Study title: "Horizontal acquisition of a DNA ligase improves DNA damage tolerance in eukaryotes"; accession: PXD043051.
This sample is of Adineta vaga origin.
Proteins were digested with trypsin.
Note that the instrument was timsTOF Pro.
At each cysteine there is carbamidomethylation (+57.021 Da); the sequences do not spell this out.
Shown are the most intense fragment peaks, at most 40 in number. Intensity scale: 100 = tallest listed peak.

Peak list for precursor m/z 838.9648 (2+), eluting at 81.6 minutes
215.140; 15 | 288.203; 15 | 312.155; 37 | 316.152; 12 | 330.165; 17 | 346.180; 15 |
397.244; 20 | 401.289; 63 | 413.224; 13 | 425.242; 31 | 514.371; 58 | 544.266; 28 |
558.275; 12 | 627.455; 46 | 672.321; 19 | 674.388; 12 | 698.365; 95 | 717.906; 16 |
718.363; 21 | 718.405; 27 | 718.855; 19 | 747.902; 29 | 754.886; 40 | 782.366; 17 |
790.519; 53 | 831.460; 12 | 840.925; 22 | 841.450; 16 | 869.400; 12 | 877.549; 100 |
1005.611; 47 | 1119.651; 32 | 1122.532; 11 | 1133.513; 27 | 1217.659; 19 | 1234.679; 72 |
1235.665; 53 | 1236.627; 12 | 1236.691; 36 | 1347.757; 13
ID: EISIDNQSYLLLIR
Match confidence: 99%
Mods: none; Calculated monoisotopic mass: 1675.9145 Da; Error: +0.3 ppm; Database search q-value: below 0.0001; Neutral mass: 1675.915 Da; Residues the ladder does not order: E1-I2, I13-R14
Explained peaks:
215.140; 15 [a2+] | 288.203; 15 [y2+] | 312.155; 37 [b3-H2O+] | 316.152; 12 [int(SID)] | 330.165; 17 [b3+] | 346.180; 15 [?] |
397.244; 20 [?] | 401.289; 63 [y3+] | 413.224; 13 [?] | 425.242; 31 [b4-H2O+] | 514.371; 58 [y4+] | 544.266; 28 [?] |
558.275; 12 [b5+] | 627.455; 46 [y5+] | 672.321; 19 [b6+] | 674.388; 12 [y11++] | 698.365; 95 [?] | 717.906; 16 [y12++] |
718.363; 21 [?] | 718.405; 27 [y12++ iso1] | 718.855; 19 [?] | 747.902; 29 [?] | 754.886; 40 [?] | 782.366; 17 [b7-H2O+] |
790.519; 53 [y6+] | 831.460; 12 [?] | 840.925; 22 [?] | 841.450; 16 [?] | 869.400; 12 [b8-H2O+] | 877.549; 100 [y7+] |
1005.611; 47 [y8+] | 1119.651; 32 [y9+] | 1122.532; 11 [?] | 1133.513; 27 [?] | 1217.659; 19 [y10-NH3+] | 1234.679; 72 [y10+] |
1235.665; 53 [?] | 1236.627; 12 [?] | 1236.691; 36 [?] | 1347.757; 13 [y11+]